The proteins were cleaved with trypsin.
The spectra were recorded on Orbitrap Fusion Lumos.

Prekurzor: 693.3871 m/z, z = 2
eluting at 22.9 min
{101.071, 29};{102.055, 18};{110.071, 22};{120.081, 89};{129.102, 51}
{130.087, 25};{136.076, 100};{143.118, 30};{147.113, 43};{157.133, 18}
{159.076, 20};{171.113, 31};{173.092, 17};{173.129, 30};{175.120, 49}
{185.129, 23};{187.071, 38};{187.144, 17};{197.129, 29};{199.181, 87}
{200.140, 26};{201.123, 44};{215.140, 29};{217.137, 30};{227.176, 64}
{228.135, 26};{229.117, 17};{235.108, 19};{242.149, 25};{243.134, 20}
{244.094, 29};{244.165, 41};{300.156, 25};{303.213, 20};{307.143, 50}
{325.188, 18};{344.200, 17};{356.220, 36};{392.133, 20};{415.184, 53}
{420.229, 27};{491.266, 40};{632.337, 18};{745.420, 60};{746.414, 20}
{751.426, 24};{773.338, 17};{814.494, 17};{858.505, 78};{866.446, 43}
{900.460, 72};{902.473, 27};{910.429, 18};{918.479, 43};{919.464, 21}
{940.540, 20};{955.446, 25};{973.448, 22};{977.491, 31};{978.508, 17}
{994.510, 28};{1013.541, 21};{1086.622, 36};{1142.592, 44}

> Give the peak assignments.
mz,ion
175.120,y1
303.213,y2
632.337,y5
745.420,y6
858.505,y7
1086.622,y9
187.071,b2
300.156,b3
415.184,b4
159.076,a2

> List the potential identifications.
DALDIIIDDVKR
Est. probability: 99%

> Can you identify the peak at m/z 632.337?
Assignment for m/z 632.337: y5, i.e. the last 5 residues (DDVKR), charge 1+.

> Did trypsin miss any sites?
1, after K11.